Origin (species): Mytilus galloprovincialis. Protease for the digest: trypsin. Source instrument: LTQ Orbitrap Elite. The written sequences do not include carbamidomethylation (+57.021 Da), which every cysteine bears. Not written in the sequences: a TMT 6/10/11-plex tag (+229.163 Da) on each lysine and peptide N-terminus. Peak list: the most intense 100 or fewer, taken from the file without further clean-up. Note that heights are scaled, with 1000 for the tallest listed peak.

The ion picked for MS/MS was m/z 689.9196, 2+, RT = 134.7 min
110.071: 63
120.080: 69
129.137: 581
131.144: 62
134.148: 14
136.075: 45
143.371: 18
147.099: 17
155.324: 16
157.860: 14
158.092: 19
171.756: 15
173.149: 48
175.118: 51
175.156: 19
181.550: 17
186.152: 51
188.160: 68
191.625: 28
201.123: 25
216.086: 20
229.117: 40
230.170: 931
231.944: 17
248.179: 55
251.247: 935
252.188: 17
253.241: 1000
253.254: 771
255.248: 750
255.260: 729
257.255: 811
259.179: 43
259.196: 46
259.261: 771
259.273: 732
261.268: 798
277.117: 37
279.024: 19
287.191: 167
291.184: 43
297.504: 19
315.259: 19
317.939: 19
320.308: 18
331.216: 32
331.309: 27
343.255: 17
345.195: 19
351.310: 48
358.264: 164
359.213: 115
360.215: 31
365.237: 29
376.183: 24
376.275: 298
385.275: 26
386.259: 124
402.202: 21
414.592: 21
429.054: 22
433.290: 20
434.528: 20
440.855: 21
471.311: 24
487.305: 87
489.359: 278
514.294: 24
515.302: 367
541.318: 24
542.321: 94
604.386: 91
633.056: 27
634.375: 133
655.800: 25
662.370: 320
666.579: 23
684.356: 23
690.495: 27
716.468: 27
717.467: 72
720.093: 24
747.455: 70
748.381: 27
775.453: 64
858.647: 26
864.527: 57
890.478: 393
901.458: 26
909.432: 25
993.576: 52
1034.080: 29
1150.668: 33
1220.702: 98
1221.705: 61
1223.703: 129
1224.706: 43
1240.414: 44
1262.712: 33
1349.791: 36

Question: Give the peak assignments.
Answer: 376.275 -> y1 +K | 489.359 -> y2 +I | 604.386 -> y3 +D | 717.467 -> y4 +I | 993.576 -> y6 +EF | 287.191 -> b1 +G | 386.259 -> b2 +V | 515.302 -> b3 +E | 662.370 -> b4 +F | 775.453 -> b5 +I | 890.478 -> b6 +D | 259.196 -> a1 | 358.264 -> a2 | 487.305 -> a3 | 634.375 -> a4 | 747.455 -> a5 | 120.080 -> immonium F | 230.170 -> tag ion | 129.137 -> reporter ion | 131.144 -> reporter ion

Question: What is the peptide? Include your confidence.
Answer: GVEFIDIK
Conf.: 99%